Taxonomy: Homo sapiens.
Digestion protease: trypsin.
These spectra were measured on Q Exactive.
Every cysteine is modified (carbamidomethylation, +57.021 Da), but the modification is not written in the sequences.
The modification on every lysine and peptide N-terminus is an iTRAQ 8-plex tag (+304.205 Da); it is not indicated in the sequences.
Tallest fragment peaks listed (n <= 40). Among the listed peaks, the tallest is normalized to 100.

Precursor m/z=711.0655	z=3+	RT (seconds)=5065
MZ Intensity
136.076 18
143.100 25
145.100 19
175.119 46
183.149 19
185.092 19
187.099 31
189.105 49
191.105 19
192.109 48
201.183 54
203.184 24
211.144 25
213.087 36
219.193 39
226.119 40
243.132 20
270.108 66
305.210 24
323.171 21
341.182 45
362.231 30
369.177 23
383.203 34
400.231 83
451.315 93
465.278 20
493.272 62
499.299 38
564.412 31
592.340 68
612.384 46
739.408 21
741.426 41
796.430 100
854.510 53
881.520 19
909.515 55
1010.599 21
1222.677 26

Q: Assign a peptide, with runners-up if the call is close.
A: GMVFGIPDGVLELVPQR 99%

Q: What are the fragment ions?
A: 175.119 -> y(1), 183.149 -> internal-IP-CO, 185.092 -> internal-PD-CO, 211.144 -> internal-IP, 213.087 -> internal-PD, 226.119 -> internal-PQ, 243.132 -> internal-LE, 270.108 -> internal-PDG, 305.210 -> tag ion, 362.231 -> b(1), 369.177 -> internal-PDGV, 383.203 -> y(3)-NH3, 400.231 -> y(3), 465.278 -> a(2), 493.272 -> b(2), 499.299 -> y(4), 592.340 -> b(3), 612.384 -> y(5), 739.408 -> b(4), 741.426 -> y(6), 796.430 -> b(5), 854.510 -> y(7), 881.520 -> a(6), 909.515 -> b(6), 1010.599 -> y(9), 1222.677 -> y(11)

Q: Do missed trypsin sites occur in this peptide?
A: The peptide contains none.

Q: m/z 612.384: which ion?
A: The peak at m/z 612.384 is y(5): the last 5 residues (LVPQR), charge 1+.

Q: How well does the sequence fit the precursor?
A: The calculated m/z comes out at 711.0677, for an error of -3.2 ppm.

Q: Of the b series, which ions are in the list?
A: b1, b2, b3, b4, b5 and b6.